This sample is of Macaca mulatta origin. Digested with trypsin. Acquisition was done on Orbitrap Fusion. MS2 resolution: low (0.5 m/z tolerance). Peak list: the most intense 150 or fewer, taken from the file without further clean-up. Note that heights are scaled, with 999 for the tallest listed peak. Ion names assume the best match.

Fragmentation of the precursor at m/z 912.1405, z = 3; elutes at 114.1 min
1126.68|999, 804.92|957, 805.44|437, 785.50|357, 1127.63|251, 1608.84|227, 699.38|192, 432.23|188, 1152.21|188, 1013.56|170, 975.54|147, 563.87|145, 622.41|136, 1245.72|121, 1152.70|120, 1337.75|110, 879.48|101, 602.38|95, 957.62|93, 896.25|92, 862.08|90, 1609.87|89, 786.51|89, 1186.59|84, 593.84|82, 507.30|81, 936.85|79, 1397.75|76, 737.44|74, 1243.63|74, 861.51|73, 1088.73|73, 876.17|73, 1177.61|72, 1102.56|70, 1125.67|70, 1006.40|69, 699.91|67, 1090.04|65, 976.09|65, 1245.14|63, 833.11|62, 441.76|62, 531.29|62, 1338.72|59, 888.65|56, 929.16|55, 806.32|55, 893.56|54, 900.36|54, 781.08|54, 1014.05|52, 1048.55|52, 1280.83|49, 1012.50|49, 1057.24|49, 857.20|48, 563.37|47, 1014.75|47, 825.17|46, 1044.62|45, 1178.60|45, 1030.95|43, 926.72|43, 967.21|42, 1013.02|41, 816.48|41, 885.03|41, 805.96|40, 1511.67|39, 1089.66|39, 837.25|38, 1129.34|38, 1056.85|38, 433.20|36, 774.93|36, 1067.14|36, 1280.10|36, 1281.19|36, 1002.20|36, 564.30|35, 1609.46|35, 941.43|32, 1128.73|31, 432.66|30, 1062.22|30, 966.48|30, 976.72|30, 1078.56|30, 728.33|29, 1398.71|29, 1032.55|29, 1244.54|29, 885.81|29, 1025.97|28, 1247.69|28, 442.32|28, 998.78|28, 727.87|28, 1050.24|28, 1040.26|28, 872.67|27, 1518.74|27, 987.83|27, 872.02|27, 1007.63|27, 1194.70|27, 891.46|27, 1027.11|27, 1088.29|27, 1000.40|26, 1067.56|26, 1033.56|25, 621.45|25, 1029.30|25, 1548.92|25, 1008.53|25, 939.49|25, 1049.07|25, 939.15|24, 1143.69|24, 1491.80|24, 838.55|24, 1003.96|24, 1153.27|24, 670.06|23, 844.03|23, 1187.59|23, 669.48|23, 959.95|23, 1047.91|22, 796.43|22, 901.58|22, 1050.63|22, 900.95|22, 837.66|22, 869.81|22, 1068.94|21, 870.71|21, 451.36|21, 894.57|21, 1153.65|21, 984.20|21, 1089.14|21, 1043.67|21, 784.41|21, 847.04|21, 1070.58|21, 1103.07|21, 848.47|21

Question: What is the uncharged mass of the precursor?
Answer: In daltons, 2733.400, from (m/z − 1.00728) × 3.

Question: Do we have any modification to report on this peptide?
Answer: Yes, list a TMTpro tag on the N-terminus.

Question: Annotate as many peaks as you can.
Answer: y(3) +WAR 432.23 | y(4) +V 531.29 | y(5) +A 602.38 | y(7) +DV 816.48 | y(9) +SE 1032.55 | y(11) +PG 1186.59 | y(11)^2+ 593.84 | y(12) +G 1243.63 | y(14) +PG 1397.75 | y(14)^2+ 699.38 | y(16) +GG 1511.67 | y(17) +P 1608.84 | y(17)^2+ 804.92 | y(20)^2+ +PML 975.54 | b(3) +(tmtpro)-GFI 622.41 | b(4) +Y 785.50 | b(6) +PM 1013.56 | b(6)^2+ 507.30 | b(7) +L 1126.68 | b(7)^2+ 563.87 | b(10) +PGG 1337.75 | b(12) +PG 1491.80 | b(13) +G 1548.92 | b(21)^2+ 1152.21 | b(4) M+1 786.51 | b(7) M+1 1127.63 | y(11) M+1 1187.59 | y(12) M+1 1244.54 | b(10) M+1 1338.72 | y(14) M+1 1398.71

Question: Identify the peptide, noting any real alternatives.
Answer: (tmtpro)-GFIYPMLPGGPGGPGSEDVAVWAR, probability 0.99

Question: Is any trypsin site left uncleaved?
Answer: There are none.

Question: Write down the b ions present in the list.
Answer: b3, b4, b6, b7, b10, b12, b13 and b21.